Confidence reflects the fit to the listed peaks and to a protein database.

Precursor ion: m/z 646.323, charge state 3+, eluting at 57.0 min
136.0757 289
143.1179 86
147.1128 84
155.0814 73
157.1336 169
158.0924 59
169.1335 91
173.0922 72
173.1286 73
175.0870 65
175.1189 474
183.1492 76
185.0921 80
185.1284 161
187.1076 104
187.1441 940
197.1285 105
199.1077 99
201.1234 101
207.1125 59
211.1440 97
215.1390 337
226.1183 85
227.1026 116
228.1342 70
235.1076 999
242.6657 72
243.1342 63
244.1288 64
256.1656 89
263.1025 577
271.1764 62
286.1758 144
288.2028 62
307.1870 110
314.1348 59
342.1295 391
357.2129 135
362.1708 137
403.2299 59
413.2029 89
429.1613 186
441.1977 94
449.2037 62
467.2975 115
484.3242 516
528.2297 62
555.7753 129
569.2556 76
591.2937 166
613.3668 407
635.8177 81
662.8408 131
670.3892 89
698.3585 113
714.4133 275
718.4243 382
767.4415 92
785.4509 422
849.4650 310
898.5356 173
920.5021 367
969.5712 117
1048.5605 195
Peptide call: DFVSPEDVQAMAYPVLR
Reliability: 99%
Calculated mass: 1935.9400 Da
Matched intensity: 54%
Bond coverage: 10 of 16
Protein match: MoxR-like ATPase (VSAL_II0527, B6ERE8)
Position in protein: 272-288
Species: Aliivibrio salmonicida
Residues the ladder does not order: D1-F2, P5-V8, A12-Y13, P14-V15
Annotation:
136.0757  imm Y
158.0924  y1-NH3+
169.1335  int PV-CO
175.1189  y1+
185.0921  int SP
187.1076  int VS
197.1285  int PV
199.1077  int PE-CO
227.1026  int PE
228.1342  int VQ
235.1076  a2+
242.6657  y4++
263.1025  b2+
271.1764  y2-NH3+
288.2028  y2+
314.1348  int SPE
342.1295  int PED
362.1708  b3+
413.2029  int VSPE
429.1613  int SPED
441.1977  int PEDV
449.2037  b4+
467.2975  y4-NH3+
484.3242  y4+
569.2556  int PEDVQ
718.4243  y6+
849.4650  y7+
920.5021  y8+
1048.5605  y9+

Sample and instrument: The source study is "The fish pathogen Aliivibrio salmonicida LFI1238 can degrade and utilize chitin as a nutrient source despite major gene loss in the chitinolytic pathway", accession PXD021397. Source species: Aliivibrio salmonicida LFI1238. Sample conditions: strain: LFI1238; medium: minimal medium with 1% beta-chitin as sole carbon source; time: mid-exponential phase. Digestion: trypsin. Acquisition: HCD on Q Exactive.